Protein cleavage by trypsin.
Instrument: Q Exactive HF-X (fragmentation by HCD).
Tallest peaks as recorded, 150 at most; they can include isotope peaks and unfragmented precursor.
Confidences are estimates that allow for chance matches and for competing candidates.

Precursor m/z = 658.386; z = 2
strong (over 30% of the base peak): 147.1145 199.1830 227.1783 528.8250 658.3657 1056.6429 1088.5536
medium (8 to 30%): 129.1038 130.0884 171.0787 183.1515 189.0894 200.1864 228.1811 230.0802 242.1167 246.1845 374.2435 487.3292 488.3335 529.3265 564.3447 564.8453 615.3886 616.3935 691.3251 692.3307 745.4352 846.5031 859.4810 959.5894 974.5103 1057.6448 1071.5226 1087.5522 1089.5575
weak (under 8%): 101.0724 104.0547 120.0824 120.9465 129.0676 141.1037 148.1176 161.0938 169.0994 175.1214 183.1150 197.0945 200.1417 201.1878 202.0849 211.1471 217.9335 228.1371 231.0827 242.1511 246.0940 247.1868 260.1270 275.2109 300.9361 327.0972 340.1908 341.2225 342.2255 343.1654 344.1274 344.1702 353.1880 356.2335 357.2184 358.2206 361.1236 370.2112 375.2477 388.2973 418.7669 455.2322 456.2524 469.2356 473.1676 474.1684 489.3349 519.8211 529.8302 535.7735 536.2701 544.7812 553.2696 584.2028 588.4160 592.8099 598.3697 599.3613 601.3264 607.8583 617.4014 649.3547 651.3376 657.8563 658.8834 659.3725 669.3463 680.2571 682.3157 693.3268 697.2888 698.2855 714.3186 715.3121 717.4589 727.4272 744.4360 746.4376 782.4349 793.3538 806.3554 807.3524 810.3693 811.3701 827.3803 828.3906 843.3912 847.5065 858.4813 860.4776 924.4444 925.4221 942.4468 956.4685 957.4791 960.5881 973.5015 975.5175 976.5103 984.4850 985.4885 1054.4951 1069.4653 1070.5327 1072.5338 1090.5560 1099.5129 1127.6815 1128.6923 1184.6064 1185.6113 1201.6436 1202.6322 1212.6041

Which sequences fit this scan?
TSAPLEESLIKK, probability 99%

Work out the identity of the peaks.
147.1145 = y1, 275.2109 = y2, 388.2973 = y3, 588.4160 = y5, 717.4589 = y6, 846.5031 = y7, 959.5894 = y8, 1056.6429 = y9, 528.8250 = y9(2+), 1127.6815 = y10, 564.3447 = y10(2+), 607.8583 = y11(2+), 189.0894 = b2, 260.1270 = b3, 129.1038 = y1-H2O, 130.0884 = y1-NH3, 519.8211 = y9-H2O(2+), 171.0787 = b2-H2O, 242.1167 = b3-H2O, 161.0938 = a2, 340.1908 = PLE internal, 469.2356 = PLEE internal, 148.1176 = y1 M+1, 529.3265 = y9(2+) M+1, 529.8302 = y9(2+) M+2, 564.8453 = y10(2+) M+1, 847.5065 = y7 M+1, 960.5881 = y8 M+1, 1057.6448 = y9 M+1, 1128.6923 = y10 M+1
Likely also present: LLNDNEQLQVK/2 at m/z 657.37, with 227.1783 = b2, 246.1845 = y2, 341.2225 = b3, 374.2435 = y3, 456.2524 = b4, 487.3292 = y4, 615.3886 = y5, 744.4360 = y6, 858.4813 = y7, 973.5015 = y8, 1087.5522 = y9